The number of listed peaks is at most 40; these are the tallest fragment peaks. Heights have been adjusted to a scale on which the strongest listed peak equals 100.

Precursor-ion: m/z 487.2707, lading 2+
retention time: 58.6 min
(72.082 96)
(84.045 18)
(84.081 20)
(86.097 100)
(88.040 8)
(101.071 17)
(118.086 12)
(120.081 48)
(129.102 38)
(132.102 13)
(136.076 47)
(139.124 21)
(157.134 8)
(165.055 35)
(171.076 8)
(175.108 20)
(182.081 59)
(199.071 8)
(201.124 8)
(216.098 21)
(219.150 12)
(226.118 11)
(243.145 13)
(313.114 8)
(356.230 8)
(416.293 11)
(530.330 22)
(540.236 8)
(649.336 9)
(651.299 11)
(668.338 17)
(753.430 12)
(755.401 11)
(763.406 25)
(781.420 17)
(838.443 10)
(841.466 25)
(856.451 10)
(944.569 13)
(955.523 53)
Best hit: QSDLNKLGV
Posterior probability: 0.99
Molecular formula: C41H72N12O15
Theoretical neutral mass: 972.5240 Da
Precursor error: +2.9 ppm
Backbone bonds with an ion: 4 of 8
Organism: Homo sapiens
Precursor neutral mass: 972.527 Da
Explained peaks:
* 72.082 = Imm-V
* 84.045 = Imm-Q-NH3
* 84.081 = Imm-K-NH3
* 86.097 = Imm-L/I
* 88.040 = Imm-D
* 101.071 = a_1
* 118.086 = y_1
* 175.108 = y_2
* 199.071 = b_2-NH3
* 216.098 = b_2
* 243.145 = int NK
* 313.114 = b_3-H2O
* 356.230 = int LNK
* 530.330 = y_5
* 540.236 = b_5-H2O
* 668.338 = b_6-H2O
* 781.420 = b_7-H2O
* 838.443 = b_8-H2O
* 856.451 = b_8

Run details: Organism: Homo sapiens. The sample: extract: MHC class I immunoprecipitated peptides. The peptides under study were measured in the absence of a protease digestion step. The peptides were measured on orbitrap.